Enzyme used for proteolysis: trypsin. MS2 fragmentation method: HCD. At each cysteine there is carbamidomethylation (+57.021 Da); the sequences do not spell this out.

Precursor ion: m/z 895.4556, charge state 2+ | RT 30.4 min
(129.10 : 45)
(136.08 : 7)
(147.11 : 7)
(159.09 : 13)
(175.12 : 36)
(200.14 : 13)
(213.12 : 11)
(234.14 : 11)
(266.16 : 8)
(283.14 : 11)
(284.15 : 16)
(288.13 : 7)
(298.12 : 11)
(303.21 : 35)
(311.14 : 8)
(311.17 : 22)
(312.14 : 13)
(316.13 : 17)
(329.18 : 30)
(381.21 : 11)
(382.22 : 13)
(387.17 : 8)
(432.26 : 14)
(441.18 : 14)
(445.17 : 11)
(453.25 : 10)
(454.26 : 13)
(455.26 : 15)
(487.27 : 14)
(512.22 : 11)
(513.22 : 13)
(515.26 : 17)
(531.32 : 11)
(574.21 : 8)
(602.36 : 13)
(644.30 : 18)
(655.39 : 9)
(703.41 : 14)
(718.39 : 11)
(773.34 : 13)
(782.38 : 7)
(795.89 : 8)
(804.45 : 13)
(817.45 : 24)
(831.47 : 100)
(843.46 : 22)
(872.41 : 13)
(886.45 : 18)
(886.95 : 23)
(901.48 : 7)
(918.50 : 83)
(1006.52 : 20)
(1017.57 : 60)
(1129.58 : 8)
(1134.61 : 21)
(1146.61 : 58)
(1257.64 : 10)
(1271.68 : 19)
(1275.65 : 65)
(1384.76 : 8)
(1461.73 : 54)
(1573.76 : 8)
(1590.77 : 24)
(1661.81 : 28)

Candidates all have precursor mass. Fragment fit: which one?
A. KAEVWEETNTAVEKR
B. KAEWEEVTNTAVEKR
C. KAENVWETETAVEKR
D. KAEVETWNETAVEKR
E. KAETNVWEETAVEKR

The answer is B.

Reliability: 0.99
Ions assigned: 159.09 is imm. W; 175.12 is y1; 200.14 is b2; 288.13 is int EW-CO; 298.12 is int EW-H2O; 303.21 is y2; 311.17 is b3-H2O; 316.13 is int EW; 329.18 is b3; 387.17 is int AEW; 432.26 is y3; 445.17 is int EWE; 487.27 is a4; 515.26 is b4; 531.32 is y4; 574.21 is int EWEE; 602.36 is y5; 644.30 is b5; 703.41 is y6; 773.34 is b6; 795.89 is y13++; 817.45 is y7; 872.41 is b7; 886.45 is precursor-H2O++; 886.95 is precursor-NH3++; 918.50 is y8; 1017.57 is y9; 1129.58 is y10-NH3; 1146.61 is y10; 1257.64 is y11-H2O; 1275.65 is y11; 1461.73 is y12; 1590.77 is y13; 1661.81 is y14